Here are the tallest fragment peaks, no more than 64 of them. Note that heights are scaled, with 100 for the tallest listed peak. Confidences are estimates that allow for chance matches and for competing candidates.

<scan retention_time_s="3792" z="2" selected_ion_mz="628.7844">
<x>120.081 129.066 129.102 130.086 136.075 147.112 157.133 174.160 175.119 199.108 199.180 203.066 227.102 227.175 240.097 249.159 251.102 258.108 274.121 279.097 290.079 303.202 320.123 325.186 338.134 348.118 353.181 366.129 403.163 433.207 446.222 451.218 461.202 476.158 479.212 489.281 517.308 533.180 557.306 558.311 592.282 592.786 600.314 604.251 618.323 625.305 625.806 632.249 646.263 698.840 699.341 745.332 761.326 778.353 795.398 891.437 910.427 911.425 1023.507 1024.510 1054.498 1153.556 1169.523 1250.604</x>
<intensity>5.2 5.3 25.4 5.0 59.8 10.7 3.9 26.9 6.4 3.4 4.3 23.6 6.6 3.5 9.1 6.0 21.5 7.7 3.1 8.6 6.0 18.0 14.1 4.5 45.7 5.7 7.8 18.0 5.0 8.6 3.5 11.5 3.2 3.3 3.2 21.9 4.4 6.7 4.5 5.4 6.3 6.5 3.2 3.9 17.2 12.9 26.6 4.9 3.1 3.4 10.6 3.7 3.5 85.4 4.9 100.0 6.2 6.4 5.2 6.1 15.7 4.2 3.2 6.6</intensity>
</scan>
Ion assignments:
y1 +K 147.112
y3 +GV 303.202
y4 +W 489.281
y5 +E 618.323
y6 +C[Carbamidomethyl] 778.353
y7 +L 891.437
y7 2+ 446.222
y8 +Y 1054.498
y9 +N[Deamidated] 1169.523
b2 +SN[Deamidated] 203.066
b3 +Y 366.129
b4 +L 479.212
y1-H2O 129.102
y1-NH3 130.086
y5-H2O 600.314
y6-NH3 761.326
b3-H2O 348.118
b4-H2O 461.202
a3 338.134
a4 451.218
int N[Deamidated]Y-CO 251.102
int LC[Carbamidomethyl] 274.121
int N[Deamidated]Y 279.097
int C[Carbamidomethyl]E 290.079
int LC[Carbamidomethyl]E 403.163
int C[Carbamidomethyl]EW 476.158
int C[Carbamidomethyl]EWG 533.180
imm(Y) 136.075
Proposed peptide: SN[Deamidated]YLC[Carbamidomethyl]EWGVK (prob. 0.99)
Modifications: deamidation on N2 and carbamidomethylation on C5 | Molecular formula: C56H81N13O18S | Calculated monoisotopic mass: 1255.5543 Da | Precursor mass error: -0.1 ppm | Organism: Candida albicans | Order taken from the database: G8-V9

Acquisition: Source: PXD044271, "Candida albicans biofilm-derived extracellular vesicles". The biological source of the sample is Candida albicans. Sample conditions: strain: SC5314; material: biofilm-derived extracellular vesicles; medium: RPMI 1640 with HEPES; time: 48 h biofilm growth. The sample was digested using trypsin. MS instrument: Q Exactive HF.